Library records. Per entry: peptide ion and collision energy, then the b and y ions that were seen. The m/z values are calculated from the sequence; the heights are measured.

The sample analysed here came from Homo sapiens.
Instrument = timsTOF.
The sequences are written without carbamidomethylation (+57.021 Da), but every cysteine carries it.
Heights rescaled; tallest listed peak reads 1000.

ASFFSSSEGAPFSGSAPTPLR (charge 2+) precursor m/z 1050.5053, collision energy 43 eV
mz 306.145 intens 688 b3
mz 385.256 intens 1000 y3
mz 453.213 intens 406 b4
mz 583.356 intens 344 y5
mz 627.277 intens 391 b6
mz 714.309 intens 422 b7
mz 798.447 intens 406 y8
mz 900.373 intens 586 b9
mz 971.411 intens 438 b10
mz 1032.547 intens 617 y10
mz 1129.600 intens 328 y11
mz 1215.532 intens 227 b12
mz 1302.564 intens 258 b13
mz 1473.733 intens 258 y15
mz 1517.654 intens 375 b16

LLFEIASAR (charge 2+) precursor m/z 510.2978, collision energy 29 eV
mz 517.309 intens 772 y5
mz 616.370 intens 646 b5
mz 646.352 intens 1000 y6
mz 793.420 intens 456 y7
mz 906.504 intens 532 y8

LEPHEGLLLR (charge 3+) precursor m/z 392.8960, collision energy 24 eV
mz 401.287 intens 563 y3
mz 419.251 intens 1000 y7^2
mz 467.777 intens 791 y8^2
mz 571.393 intens 245 y5
mz 663.310 intens 563 b6
mz 700.435 intens 509 y6
mz 837.494 intens 927 y7

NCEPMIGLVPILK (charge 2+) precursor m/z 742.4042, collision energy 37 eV
mz 260.197 intens 510 y2
mz 275.081 intens 625 b2
mz 373.281 intens 201 y3
mz 404.123 intens 1000 b3
mz 470.334 intens 816 y4
mz 501.176 intens 253 b4
mz 569.402 intens 347 y5
mz 632.217 intens 253 b5
mz 682.486 intens 160 y6
mz 739.508 intens 792 y7
mz 745.301 intens 153 b6
mz 802.322 intens 361 b7
mz 852.592 intens 163 y8
mz 915.406 intens 469 b8
mz 983.632 intens 198 y9
mz 1014.475 intens 222 b9
mz 1080.685 intens 607 y10
mz 1209.728 intens 153 y11

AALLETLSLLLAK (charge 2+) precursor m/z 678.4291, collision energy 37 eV
mz 256.166 intens 163 b3
mz 331.234 intens 501 y3
mz 369.250 intens 647 b4
mz 444.318 intens 170 y4
mz 498.292 intens 211 b5
mz 557.402 intens 530 y5
mz 599.340 intens 271 b6
mz 644.434 intens 1000 y6
mz 712.424 intens 74 b7
mz 757.518 intens 774 y7
mz 799.456 intens 161 b8
mz 858.566 intens 448 y8
mz 987.608 intens 940 y9
mz 1025.624 intens 283 b10
mz 1100.693 intens 230 y10
mz 1213.777 intens 170 y11

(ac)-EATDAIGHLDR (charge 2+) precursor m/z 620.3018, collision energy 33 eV
mz 243.098 intens 706 b2
mz 290.146 intens 478 y2
mz 459.172 intens 1000 b4
mz 530.209 intens 596 b5
mz 540.289 intens 647 y4
mz 597.310 intens 949 y5
mz 710.394 intens 721 y6
mz 781.432 intens 375 y7
mz 896.458 intens 221 y8
mz 997.506 intens 787 y9

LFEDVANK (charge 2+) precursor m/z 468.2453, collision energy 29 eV
mz 261.156 intens 231 y2
mz 261.160 intens 255 b2
mz 332.193 intens 463 y3
mz 431.261 intens 431 y4
mz 546.288 intens 347 y5
mz 604.298 intens 347 b5
mz 675.331 intens 412 y6
mz 675.335 intens 606 b6
mz 822.399 intens 1000 y7

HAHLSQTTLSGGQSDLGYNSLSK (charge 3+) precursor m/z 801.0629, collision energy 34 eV
mz 347.229 intens 424 y3
mz 388.196 intens 707 b7^2
mz 438.720 intens 838 b8^2
mz 495.262 intens 384 b9^2
mz 538.778 intens 1000 b10^2
mz 546.278 intens 157 b5
mz 548.304 intens 379 y5
mz 567.289 intens 369 b11^2
mz 595.799 intens 515 b12^2
mz 634.810 intens 550 y12^2
mz 659.829 intens 354 b13^2
mz 703.345 intens 667 b14^2
mz 706.836 intens 515 y14^2
mz 711.367 intens 252 y6
mz 760.858 intens 384 b15^2
mz 768.389 intens 298 y7
mz 817.400 intens 611 b16^2
mz 876.432 intens 379 b8
mz 881.473 intens 288 y8
mz 927.442 intens 475 b18^2
mz 928.455 intens 344 y18^2
mz 971.971 intens 369 y19^2
mz 984.464 intens 212 b19^2
mz 989.516 intens 283 b9
mz 996.500 intens 556 y9
mz 1076.548 intens 177 b10
mz 1083.532 intens 263 y10
mz 1084.522 intens 404 b21^2
mz 1133.570 intens 475 b11
mz 1268.612 intens 187 y12
mz 1325.633 intens 202 y13
mz 1412.665 intens 212 y14

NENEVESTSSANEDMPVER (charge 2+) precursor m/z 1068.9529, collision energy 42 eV
mz 487.178 intens 1000 b4
mz 500.283 intens 762 y4
mz 586.247 intens 746 b5
mz 903.369 intens 817 b8
mz 989.436 intens 389 y8
mz 1077.433 intens 381 b10
mz 1234.537 intens 690 y11
mz 1551.659 intens 611 y14
mz 1650.728 intens 302 y15

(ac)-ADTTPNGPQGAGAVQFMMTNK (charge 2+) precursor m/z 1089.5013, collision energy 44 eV
mz 261.156 intens 662 y2
mz 330.130 intens 419 b3
mz 362.203 intens 648 y3
mz 431.177 intens 1000 b4
mz 493.244 intens 595 y4
mz 624.284 intens 378 y5
mz 642.273 intens 446 b6
mz 699.294 intens 743 b7
mz 771.353 intens 777 y6
mz 899.411 intens 946 y7
mz 981.427 intens 466 b10
mz 998.480 intens 466 y8
mz 1052.464 intens 811 b11
mz 1109.486 intens 453 b12
mz 1126.538 intens 487 y10
mz 1180.523 intens 466 b13
mz 1197.575 intens 500 y11
mz 1254.597 intens 297 y12
mz 1479.708 intens 351 y14
mz 1554.718 intens 176 b16

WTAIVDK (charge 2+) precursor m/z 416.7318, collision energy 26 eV
mz 262.140 intens 536 y2
mz 359.171 intens 529 b3
mz 361.208 intens 1000 y3
mz 474.292 intens 497 y4
mz 545.329 intens 948 y5
mz 571.324 intens 348 b5
mz 646.377 intens 381 y6
mz 686.351 intens 568 b6